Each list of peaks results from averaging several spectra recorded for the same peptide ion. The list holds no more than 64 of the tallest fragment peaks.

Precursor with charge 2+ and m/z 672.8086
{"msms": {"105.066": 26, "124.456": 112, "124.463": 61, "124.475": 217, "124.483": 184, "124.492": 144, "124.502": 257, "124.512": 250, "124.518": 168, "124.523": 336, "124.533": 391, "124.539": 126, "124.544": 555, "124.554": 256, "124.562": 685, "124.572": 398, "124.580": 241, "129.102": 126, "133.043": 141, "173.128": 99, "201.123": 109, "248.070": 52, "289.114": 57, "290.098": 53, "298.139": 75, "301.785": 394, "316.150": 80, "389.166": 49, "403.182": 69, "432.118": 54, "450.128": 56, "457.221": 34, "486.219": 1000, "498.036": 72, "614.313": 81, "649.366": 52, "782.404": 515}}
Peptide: ISDSC[+57.0215]PAKPPSAD
ID confidence: 99%
Molecular formula: C55H89N15O22S
Share of listed intensity explained: 31%
Order not shown by the fragments: I1-S2, P6-A7, P10-D13
Assigned peaks:
389.166 y4
486.219 y5
614.313 y6
782.404 y8
201.123 b2
316.150 b3
403.182 b4
298.139 b3-H2O
173.128 a2
290.098 internal-SDS
450.128 internal-SDSC[+57.0215]
457.221 internal-C[+57.0215]PAK
133.043 imm. C(cam)

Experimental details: The specimen is from Escherichia coli. Peptides were fragmented with HCD.